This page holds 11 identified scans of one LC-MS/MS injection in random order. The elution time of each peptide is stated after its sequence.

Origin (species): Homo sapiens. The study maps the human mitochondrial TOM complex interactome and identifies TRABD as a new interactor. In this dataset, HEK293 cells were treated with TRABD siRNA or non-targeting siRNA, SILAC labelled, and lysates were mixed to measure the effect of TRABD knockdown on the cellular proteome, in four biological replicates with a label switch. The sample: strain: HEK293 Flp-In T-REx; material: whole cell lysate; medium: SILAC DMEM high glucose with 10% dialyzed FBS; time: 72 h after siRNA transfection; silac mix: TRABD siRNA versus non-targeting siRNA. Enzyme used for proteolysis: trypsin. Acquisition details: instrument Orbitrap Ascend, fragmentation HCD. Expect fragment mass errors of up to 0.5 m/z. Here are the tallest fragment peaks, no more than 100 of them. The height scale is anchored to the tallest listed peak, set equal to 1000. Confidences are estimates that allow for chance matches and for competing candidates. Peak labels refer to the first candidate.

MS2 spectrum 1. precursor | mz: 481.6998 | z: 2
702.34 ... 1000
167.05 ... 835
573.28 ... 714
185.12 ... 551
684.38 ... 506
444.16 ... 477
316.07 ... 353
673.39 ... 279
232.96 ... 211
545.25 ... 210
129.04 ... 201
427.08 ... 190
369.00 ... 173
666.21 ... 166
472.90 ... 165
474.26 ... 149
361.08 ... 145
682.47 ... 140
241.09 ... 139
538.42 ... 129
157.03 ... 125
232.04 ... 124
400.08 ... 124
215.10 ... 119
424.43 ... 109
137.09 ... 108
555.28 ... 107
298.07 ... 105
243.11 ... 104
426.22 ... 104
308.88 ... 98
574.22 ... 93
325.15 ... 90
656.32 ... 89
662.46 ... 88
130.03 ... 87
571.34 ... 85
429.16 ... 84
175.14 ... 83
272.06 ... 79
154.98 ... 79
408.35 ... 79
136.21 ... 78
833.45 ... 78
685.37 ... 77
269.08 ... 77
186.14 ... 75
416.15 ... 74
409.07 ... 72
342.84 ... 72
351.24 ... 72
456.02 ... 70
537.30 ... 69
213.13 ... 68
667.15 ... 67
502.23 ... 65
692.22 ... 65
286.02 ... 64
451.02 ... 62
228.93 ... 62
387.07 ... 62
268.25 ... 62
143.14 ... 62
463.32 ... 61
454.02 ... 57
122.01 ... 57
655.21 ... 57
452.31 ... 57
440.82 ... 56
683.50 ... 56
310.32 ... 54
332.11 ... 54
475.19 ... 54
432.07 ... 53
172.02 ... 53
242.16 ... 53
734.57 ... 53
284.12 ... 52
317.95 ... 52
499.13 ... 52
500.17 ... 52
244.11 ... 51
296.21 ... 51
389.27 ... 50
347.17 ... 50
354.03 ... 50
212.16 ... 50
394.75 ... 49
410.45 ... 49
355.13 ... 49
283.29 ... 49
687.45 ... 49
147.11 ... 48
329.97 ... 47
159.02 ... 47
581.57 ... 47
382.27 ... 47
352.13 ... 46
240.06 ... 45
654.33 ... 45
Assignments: [(702.34, "y5"), (167.05, "y1-18"), (573.28, "y4"), (185.12, "y1"), (444.16, "y3"), (316.07, "y2"), (472.90, "p-18^2+"), (555.28, "y4-18"), (298.07, "y2-18"), (243.11, "b2-18"), (426.22, "y3-18"), (574.22, "y4 M+1")]
Sequences that fit:
  EMEEQMR[+10.0083] (confident, 99%)
RT (min): 15.8

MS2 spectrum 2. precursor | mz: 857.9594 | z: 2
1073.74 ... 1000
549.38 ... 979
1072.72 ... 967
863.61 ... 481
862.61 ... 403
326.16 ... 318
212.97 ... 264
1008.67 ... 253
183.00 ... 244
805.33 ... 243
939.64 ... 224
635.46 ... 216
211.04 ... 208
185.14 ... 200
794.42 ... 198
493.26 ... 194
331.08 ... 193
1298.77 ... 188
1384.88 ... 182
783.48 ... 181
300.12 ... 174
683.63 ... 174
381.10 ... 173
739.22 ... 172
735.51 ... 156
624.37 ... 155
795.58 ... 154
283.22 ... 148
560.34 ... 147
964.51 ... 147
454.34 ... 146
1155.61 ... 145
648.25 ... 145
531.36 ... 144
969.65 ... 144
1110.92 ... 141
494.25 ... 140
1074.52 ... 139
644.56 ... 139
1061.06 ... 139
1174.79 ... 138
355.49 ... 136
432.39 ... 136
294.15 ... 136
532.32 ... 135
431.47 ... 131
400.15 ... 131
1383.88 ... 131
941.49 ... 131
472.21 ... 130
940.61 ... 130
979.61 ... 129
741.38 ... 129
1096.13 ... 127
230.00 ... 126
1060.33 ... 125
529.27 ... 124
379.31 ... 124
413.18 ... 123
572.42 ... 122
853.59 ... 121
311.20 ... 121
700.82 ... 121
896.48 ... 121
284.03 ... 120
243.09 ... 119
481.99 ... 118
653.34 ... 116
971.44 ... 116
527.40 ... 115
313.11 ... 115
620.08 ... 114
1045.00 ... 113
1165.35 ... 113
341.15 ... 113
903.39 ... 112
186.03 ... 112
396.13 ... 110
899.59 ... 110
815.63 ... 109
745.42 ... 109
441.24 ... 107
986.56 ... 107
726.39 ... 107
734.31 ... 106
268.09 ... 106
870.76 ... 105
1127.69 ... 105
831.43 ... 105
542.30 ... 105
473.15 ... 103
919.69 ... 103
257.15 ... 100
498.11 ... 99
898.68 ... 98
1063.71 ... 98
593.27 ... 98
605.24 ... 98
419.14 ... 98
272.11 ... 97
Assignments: [(549.38, "y5"), (863.61, "b8-18"), (1008.67, "y10"), (794.42, "b7"), (735.51, "y7"), (560.34, "b5"), (1155.61, "y11"), (531.36, "y5-18"), (355.49, "y3"), (1383.88, "y13"), (268.09, "y2"), (542.30, "b5-18")]
Sequences that fit:
  FSPDIFSSVSVPPSLK[+8.0142] (confident, 99%)
RT (min): 66.5

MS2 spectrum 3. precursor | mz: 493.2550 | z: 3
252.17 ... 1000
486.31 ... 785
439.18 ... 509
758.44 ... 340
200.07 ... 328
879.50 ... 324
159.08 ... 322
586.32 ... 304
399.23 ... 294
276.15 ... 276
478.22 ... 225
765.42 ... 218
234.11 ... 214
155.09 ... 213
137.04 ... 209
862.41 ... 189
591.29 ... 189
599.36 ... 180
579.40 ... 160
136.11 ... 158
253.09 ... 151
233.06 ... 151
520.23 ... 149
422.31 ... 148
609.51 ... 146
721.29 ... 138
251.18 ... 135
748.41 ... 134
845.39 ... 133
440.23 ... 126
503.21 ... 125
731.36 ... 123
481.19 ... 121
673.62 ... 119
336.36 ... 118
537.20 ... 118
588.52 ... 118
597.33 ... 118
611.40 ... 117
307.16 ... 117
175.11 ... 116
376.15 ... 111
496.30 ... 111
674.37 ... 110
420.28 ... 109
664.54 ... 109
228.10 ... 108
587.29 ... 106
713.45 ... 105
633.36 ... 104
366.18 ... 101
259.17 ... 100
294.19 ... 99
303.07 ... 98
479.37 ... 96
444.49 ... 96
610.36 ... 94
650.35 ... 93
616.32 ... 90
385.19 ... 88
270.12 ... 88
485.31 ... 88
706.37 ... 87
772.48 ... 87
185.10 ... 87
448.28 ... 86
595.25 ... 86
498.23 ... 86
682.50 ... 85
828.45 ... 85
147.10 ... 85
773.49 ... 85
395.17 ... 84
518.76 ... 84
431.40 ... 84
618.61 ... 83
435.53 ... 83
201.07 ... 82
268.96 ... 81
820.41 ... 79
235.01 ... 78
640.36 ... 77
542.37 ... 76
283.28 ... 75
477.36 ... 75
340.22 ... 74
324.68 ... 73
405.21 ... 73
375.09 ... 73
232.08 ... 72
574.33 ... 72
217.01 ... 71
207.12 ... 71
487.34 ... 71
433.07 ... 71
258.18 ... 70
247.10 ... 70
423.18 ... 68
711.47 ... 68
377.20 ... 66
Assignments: [(252.17, "y2"), (486.31, "y4"), (200.07, "y3^2+"), (879.50, "b8"), (399.23, "y3"), (765.42, "b7"), (155.09, "y1 or b2-17"), (599.36, "y5"), (422.31, "b4"), (537.20, "b5"), (597.33, "y10^2+"), (713.45, "y6"), (650.35, "b6"), (682.50, "y12^2+"), (828.45, "y7"), (405.21, "b4-17"), (487.34, "y4 M+1")]
Sequences that fit:
  NGIHDLDNISFPK[+8.0142] (confident, 99%)
RT (min): 52.8

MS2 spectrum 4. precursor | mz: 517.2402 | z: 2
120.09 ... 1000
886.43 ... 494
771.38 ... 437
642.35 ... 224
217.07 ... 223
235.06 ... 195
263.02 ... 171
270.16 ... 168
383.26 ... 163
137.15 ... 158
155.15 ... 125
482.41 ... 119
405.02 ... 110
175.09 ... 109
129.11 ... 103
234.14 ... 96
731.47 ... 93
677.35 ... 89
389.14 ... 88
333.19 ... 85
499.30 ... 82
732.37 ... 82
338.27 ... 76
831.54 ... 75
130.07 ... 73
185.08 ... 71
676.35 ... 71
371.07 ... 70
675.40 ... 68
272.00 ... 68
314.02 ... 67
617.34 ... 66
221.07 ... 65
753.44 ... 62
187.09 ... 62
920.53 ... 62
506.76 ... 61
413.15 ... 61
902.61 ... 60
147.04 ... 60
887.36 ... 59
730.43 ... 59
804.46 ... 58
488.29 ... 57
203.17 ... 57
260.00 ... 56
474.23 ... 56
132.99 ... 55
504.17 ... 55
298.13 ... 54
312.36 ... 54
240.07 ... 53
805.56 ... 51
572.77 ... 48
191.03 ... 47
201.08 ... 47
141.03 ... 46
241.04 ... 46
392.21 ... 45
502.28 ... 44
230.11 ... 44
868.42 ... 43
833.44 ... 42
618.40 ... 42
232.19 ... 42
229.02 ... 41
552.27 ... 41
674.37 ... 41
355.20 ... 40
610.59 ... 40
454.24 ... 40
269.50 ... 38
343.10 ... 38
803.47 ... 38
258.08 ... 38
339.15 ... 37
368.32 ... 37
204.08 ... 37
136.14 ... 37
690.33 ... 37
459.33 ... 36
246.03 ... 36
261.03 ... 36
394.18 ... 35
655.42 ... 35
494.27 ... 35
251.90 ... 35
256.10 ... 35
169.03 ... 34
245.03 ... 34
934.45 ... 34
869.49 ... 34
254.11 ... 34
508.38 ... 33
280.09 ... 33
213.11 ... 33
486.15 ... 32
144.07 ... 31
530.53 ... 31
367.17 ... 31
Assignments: [(886.43, "y7"), (771.38, "y6"), (642.35, "y5"), (235.06, "a2"), (263.02, "b2"), (270.16, "y2"), (383.26, "y3"), (137.15, "y1-18"), (155.15, "y1"), (482.41, "y4"), (887.36, "y7 M+1"), (392.21, "b3"), (868.42, "y7-18"), (552.27, "b4"), (245.03, "b2-18")]
Sequences that fit:
  FDEC[+57.0215]VLDK[+8.0142] (confident, 99%)
RT (min): 33.1

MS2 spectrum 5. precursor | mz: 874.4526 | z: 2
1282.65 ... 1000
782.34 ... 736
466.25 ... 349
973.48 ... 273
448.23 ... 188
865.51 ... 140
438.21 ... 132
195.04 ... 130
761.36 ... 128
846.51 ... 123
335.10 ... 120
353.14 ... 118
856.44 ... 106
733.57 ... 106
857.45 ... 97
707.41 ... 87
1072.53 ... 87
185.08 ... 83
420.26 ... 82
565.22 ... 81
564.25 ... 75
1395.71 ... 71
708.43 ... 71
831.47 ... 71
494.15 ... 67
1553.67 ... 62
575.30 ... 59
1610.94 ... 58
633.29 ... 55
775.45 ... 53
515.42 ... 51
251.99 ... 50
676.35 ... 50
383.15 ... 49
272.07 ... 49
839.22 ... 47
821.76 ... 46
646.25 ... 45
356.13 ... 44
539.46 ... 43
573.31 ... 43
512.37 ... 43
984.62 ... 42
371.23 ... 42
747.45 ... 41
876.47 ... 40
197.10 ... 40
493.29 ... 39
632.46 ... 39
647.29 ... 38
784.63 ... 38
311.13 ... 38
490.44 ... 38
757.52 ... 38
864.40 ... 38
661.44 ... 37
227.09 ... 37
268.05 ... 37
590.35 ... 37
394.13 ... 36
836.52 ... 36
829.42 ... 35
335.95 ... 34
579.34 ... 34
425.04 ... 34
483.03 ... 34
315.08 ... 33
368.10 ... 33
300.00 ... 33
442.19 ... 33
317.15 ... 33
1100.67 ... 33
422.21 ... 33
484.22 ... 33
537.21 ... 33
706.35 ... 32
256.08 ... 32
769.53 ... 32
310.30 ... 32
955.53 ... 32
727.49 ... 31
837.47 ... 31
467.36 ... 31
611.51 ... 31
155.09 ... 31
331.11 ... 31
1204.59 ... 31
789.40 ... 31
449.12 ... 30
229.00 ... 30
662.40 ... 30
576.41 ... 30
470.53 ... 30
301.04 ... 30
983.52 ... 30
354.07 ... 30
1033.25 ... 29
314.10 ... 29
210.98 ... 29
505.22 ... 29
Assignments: [(1282.65, "y11"), (782.34, "b15^2+"), (466.25, "b5"), (973.48, "y8 or b10"), (448.23, "b5-18"), (865.51, "p-18^2+"), (438.21, "a5"), (195.04, "b2"), (335.10, "b4-18"), (353.14, "b4"), (1072.53, "y9"), (185.08, "y1"), (1395.71, "y12"), (575.30, "y4"), (1610.94, "y15"), (251.99, "b3"), (676.35, "b7"), (747.45, "a8"), (876.47, "y7"), (467.36, "b5 M+1"), (449.12, "b5-18 M+1"), (354.07, "b4 M+1")]
Sequences that fit:
  HGGTIPIVPTAEFQDR[+10.0083] (confident, 99%)
RT (min): 53.4

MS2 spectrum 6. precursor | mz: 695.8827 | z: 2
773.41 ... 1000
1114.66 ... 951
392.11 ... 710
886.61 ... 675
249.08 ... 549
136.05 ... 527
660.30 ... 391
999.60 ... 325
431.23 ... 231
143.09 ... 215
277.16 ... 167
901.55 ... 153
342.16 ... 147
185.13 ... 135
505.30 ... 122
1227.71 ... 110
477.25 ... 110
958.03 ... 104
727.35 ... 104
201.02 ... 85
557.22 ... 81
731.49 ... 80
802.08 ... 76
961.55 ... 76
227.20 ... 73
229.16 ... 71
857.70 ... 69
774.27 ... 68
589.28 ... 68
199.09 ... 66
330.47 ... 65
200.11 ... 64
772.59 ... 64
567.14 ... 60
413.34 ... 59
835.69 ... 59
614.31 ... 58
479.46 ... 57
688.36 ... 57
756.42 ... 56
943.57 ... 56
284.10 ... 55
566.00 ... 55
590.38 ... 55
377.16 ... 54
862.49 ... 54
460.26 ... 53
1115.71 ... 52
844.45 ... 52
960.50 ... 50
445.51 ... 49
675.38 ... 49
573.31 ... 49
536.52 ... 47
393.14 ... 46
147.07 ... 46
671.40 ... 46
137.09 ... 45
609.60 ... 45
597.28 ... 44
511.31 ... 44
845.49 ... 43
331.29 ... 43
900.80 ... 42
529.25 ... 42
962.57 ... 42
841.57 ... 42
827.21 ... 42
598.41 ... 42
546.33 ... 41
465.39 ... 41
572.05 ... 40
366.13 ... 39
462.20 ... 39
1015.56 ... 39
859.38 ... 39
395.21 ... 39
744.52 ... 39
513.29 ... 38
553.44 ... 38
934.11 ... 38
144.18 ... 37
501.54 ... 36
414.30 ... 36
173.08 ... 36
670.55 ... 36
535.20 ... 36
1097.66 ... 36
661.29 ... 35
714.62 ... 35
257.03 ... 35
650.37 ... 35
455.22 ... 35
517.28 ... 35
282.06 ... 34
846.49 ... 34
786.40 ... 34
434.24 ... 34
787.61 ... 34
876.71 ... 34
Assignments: [(773.41, "y6"), (1114.66, "y9"), (392.11, "b3"), (886.61, "y7"), (249.08, "a2"), (660.30, "y5"), (999.60, "y8"), (431.23, "y3"), (277.16, "b2"), (185.13, "y1"), (505.30, "b4"), (1227.71, "y10"), (477.25, "a4"), (731.49, "b6"), (774.27, "y6 M+1"), (756.42, "y6-17"), (943.57, "b8-17"), (1115.71, "y9 M+1"), (960.50, "b8"), (393.14, "b3 M+1"), (529.25, "y4-17"), (546.33, "y4"), (661.29, "y5 M+1")]
Sequences that fit:
  YLDLILNDFVR[+10.0083] (confident, 99%)
RT (min): 68.8

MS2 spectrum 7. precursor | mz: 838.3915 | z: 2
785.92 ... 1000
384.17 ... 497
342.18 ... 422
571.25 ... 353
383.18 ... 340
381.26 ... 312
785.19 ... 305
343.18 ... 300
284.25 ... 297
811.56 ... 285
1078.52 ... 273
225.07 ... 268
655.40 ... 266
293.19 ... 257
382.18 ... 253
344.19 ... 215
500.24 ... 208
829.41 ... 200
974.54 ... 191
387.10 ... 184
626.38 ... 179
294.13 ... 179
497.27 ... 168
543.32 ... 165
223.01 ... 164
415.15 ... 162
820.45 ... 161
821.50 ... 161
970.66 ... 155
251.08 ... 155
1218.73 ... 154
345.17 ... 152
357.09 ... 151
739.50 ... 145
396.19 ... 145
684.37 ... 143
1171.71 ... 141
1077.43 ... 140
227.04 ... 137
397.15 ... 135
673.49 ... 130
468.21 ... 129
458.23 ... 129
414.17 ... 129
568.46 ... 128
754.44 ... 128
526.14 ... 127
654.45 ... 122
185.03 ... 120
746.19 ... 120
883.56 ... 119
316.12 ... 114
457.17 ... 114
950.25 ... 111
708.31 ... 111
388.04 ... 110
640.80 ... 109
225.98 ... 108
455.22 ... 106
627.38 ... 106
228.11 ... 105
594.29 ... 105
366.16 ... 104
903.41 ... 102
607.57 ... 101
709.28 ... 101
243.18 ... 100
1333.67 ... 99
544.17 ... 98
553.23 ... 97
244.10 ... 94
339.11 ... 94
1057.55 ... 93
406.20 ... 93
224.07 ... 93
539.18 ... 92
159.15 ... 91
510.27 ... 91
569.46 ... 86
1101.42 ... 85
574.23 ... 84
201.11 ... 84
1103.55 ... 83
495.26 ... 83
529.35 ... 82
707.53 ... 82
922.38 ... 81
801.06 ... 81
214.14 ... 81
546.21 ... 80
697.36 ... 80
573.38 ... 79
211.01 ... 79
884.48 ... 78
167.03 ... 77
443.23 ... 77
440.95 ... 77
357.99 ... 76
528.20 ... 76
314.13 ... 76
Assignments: [(811.56, "y8"), (655.40, "y6"), (829.41, "p-18^2+"), (974.54, "y9"), (1218.73, "y11"), (684.37, "b6-18"), (227.04, "b2-17"), (458.23, "b4"), (568.46, "y5"), (754.44, "y7"), (185.03, "y1"), (1333.67, "y12"), (1103.55, "y10"), (922.38, "b8"), (573.38, "b5"), (167.03, "y1-18"), (440.95, "b4-17")]
Sequences that fit:
  QDVDDEYGVSQALAR[+10.0083] (confident, 99%)
RT (min): 43.6

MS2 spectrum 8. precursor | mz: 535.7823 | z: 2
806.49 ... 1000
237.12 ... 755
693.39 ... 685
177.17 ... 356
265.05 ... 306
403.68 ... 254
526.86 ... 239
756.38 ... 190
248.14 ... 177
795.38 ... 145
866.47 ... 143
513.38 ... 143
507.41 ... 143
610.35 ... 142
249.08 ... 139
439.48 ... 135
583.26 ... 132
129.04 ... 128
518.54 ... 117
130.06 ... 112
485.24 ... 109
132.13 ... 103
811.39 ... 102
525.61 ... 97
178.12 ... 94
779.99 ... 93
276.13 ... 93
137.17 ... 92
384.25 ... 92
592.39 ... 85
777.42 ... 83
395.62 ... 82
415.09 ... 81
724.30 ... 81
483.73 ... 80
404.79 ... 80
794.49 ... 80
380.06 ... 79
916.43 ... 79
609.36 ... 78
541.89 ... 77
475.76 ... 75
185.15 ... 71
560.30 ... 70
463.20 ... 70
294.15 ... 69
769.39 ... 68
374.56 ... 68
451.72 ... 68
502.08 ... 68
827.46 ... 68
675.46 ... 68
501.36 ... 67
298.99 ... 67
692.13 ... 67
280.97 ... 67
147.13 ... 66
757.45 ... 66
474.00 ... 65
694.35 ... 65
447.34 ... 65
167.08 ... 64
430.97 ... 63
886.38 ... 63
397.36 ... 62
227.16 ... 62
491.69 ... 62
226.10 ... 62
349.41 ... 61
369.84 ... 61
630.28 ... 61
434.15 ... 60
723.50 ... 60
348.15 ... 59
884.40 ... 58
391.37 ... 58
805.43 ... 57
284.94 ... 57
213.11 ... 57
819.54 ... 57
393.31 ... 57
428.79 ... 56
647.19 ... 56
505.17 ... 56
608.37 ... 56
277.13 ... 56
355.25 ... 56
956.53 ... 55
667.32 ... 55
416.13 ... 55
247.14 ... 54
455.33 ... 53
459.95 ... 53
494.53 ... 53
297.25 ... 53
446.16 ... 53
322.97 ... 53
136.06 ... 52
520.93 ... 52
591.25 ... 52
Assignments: [(806.49, "y7"), (237.12, "a2"), (693.39, "y6"), (265.05, "b2"), (403.68, "y7^2+"), (526.86, "p-18^2+"), (248.14, "b2-17"), (507.41, "y4"), (485.24, "y8^2+"), (185.15, "y1"), (694.35, "y6 M+1"), (886.38, "b8"), (247.14, "b2-18"), (136.06, "imm Y")]
Sequences that fit:
  TYLGEEGK[+8.0142]R[+10.0083] (confident, 98%)
RT (min): 16.3

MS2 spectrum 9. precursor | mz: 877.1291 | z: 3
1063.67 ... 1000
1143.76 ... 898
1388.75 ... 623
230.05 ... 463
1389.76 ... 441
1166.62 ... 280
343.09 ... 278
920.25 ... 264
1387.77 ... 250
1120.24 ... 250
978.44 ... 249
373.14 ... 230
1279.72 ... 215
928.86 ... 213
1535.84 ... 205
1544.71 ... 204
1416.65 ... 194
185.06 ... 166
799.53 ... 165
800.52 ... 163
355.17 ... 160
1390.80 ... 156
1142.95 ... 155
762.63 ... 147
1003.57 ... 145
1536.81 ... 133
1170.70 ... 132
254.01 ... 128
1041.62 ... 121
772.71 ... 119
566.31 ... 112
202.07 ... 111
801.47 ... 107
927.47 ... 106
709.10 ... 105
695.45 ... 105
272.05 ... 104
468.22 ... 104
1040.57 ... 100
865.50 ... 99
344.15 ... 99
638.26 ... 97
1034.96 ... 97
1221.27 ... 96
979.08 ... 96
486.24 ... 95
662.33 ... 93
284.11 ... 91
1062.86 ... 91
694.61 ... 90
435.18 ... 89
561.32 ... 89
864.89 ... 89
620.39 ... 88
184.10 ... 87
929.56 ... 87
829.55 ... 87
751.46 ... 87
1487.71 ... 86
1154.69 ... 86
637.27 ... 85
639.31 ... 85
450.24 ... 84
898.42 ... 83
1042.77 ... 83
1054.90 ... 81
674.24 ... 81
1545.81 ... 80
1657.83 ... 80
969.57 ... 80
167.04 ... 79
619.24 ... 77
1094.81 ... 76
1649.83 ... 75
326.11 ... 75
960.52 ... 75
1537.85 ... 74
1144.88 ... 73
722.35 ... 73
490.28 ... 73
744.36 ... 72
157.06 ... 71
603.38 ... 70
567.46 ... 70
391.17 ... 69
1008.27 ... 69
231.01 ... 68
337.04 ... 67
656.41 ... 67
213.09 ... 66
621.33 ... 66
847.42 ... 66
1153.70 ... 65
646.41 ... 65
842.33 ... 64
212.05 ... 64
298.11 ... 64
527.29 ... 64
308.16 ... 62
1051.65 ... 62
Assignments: [(1063.67, "y19^2+"), (1166.62, "y9"), (1120.24, "y20^2+"), (978.44, "y17^2+"), (373.14, "b4-18"), (1279.72, "y10"), (1544.71, "y13"), (1416.65, "y11"), (185.06, "y1"), (1003.57, "y8"), (1170.70, "y21^2+"), (709.10, "y11^2+"), (1034.96, "y18^2+"), (1221.27, "y22^2+"), (486.24, "b5-18"), (662.33, "y5"), (284.11, "y2"), (561.32, "b6"), (864.89, "y15^2+"), (829.55, "y14^2+"), (1487.71, "y12"), (674.24, "b7"), (1545.81, "y13 M+1"), (1657.83, "y14"), (969.57, "y17-18^2+"), (391.17, "b4"), (656.41, "b7-18"), (646.41, "a7")]
Sequences that fit:
  STTTIGLVQALGAHLYQNVFAC[+57.0215]VR[+10.0083] (confident, 99%)
RT (min): 74.6

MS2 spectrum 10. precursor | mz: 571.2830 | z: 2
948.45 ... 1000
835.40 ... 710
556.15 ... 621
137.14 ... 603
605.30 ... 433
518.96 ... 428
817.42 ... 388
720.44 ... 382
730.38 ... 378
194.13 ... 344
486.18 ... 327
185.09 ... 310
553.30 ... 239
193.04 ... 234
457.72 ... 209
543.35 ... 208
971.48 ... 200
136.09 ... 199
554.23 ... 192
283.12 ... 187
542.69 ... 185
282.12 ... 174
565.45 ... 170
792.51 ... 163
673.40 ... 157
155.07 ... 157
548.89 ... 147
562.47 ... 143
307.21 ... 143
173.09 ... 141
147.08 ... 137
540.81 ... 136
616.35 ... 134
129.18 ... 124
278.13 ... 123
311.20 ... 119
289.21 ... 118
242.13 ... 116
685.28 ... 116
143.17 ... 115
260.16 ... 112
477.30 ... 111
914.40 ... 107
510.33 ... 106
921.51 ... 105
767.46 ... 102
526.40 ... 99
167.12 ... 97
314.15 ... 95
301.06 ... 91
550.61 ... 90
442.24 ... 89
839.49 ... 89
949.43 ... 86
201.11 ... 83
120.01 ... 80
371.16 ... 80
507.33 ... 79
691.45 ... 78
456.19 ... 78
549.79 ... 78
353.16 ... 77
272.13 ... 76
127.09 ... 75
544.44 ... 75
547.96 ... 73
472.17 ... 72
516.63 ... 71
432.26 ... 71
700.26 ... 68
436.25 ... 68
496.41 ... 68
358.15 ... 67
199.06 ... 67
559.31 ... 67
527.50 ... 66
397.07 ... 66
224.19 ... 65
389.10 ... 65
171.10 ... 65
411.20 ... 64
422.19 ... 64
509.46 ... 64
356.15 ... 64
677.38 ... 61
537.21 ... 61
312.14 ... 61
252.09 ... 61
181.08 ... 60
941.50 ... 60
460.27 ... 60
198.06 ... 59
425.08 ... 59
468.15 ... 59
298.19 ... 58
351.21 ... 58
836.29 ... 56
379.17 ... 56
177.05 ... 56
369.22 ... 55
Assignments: [(948.45, "y7"), (835.40, "y6"), (605.30, "y4"), (720.44, "y5"), (194.13, "b2"), (185.09, "y1"), (136.09, "imm Y"), (562.47, "p-18^2+"), (307.21, "b3"), (289.21, "b3-18"), (167.12, "y1-18"), (314.15, "y2"), (442.24, "y3"), (949.43, "y7 M+1"), (700.26, "b6"), (422.19, "b4"), (537.21, "b5"), (836.29, "y6 M+1"), (177.05, "b2-17")]
Sequences that fit:
  GK[+8.0142]LDDYQER[+10.0083] (confident, 99%)
RT (min): 16.9

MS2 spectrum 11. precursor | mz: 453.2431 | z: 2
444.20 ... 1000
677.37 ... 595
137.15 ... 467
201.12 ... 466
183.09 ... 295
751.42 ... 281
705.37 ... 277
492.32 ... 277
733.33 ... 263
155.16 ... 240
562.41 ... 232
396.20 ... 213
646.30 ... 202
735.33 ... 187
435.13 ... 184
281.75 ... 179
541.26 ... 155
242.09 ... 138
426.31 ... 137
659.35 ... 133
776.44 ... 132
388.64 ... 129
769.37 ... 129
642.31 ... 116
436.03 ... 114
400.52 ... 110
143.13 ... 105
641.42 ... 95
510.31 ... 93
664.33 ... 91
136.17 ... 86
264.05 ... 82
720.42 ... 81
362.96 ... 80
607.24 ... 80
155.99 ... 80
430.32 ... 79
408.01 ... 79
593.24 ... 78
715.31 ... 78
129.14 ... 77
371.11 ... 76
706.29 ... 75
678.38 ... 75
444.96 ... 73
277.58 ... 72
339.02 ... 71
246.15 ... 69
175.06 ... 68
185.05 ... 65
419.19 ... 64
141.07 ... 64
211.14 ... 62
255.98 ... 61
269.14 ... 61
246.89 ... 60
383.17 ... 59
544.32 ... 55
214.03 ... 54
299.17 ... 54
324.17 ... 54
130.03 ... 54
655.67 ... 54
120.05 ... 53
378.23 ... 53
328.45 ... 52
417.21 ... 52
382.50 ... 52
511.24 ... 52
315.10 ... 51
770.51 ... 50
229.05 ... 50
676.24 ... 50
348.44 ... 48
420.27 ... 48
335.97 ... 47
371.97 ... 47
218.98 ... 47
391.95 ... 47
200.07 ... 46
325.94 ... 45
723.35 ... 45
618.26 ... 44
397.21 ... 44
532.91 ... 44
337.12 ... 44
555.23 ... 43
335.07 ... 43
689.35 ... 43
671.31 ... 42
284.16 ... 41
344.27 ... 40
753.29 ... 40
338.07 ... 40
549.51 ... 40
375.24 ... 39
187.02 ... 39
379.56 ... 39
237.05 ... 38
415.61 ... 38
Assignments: [(444.20, "p-18^2+"), (677.37, "y6"), (137.15, "y1-18"), (201.12, "a2"), (751.42, "b7"), (492.32, "b4-18"), (733.33, "b7-18"), (155.16, "y1"), (562.41, "y5"), (396.20, "y4"), (646.30, "b6-18"), (281.75, "y5^2+"), (242.09, "y2"), (659.35, "y6-18"), (776.44, "y7"), (510.31, "b4"), (664.33, "b6"), (607.24, "b5"), (678.38, "y6 M+1"), (211.14, "b2-18"), (544.32, "y5-18"), (299.17, "y3"), (378.23, "y4-18"), (229.05, "b2"), (397.21, "y4 M+1")]
Sequences that fit:
  EVDR[+10.0083]PGSK[+8.0142] (confident, 99%)
RT (min): 10.5